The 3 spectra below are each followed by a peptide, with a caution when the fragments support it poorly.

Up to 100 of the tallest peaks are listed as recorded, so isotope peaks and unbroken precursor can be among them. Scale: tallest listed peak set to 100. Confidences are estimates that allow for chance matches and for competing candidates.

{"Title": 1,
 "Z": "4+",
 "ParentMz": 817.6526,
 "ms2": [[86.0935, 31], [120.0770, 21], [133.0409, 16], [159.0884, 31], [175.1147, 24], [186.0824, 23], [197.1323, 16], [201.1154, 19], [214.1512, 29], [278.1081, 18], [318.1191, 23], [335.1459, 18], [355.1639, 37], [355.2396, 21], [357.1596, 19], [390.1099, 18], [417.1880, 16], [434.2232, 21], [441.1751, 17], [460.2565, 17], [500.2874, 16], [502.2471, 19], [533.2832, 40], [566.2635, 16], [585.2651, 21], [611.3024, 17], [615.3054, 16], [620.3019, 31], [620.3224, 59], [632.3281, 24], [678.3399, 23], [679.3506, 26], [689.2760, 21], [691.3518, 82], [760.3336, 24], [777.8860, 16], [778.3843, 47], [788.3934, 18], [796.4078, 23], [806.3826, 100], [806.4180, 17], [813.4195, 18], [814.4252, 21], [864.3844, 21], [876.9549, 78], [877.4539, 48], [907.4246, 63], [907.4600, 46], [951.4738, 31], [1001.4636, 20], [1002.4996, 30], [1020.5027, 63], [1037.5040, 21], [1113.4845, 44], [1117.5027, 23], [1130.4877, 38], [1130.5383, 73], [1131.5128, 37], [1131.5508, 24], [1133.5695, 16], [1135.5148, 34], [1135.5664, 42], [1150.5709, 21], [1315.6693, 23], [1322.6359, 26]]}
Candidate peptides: unknown
Measured neutral mass: 3266.581 Da

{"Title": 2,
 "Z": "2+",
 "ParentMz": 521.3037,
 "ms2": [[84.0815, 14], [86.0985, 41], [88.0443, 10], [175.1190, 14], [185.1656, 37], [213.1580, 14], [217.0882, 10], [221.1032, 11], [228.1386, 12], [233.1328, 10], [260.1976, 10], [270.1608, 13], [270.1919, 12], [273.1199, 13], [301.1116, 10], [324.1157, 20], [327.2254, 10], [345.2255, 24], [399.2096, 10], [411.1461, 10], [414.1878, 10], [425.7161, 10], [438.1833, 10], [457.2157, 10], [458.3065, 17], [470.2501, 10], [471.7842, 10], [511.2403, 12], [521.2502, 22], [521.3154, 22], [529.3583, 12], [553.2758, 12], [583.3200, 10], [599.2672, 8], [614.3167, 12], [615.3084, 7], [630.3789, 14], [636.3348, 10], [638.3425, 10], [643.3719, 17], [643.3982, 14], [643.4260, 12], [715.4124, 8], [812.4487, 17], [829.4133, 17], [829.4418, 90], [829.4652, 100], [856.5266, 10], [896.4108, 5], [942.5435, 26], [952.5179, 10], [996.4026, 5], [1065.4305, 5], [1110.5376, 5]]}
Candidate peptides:
* VLGENAIAVR (prob. 85%)
Protein: Nipped-B-like protein (NIPBL, Q6KC79); Organism: Homo sapiens; Measured neutral mass: 1040.593 Da; Order not shown by the fragments: G3-E4, N5-A6, A8-V9
Peaks accounted for: 86.0985 -> immonium L/I | 175.1190 -> y1 | 185.1656 -> a2 | 213.1580 -> b2 | 301.1116 -> internal-GEN | 345.2255 -> y3 | 458.3065 -> y4 | 643.3982 -> y6 | 829.4418 -> y8 | 942.5435 -> y9

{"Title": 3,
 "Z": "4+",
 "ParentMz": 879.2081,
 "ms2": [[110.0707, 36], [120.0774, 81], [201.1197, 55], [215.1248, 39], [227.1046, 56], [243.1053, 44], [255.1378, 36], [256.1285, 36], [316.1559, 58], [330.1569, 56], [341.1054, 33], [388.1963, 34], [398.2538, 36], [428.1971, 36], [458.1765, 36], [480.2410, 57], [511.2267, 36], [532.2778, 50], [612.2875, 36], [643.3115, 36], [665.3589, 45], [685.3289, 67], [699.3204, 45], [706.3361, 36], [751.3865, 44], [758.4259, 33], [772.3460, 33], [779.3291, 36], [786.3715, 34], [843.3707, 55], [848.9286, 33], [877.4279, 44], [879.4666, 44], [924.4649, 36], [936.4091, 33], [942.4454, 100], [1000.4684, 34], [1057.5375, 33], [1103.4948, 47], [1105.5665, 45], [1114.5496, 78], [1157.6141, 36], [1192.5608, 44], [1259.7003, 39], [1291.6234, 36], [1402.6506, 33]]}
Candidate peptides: unidentified
Measured neutral mass: 3512.803 Da

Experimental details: The analysed material came from Homo sapiens. enzyme=trypsin. Instrument = TripleTOF 5600.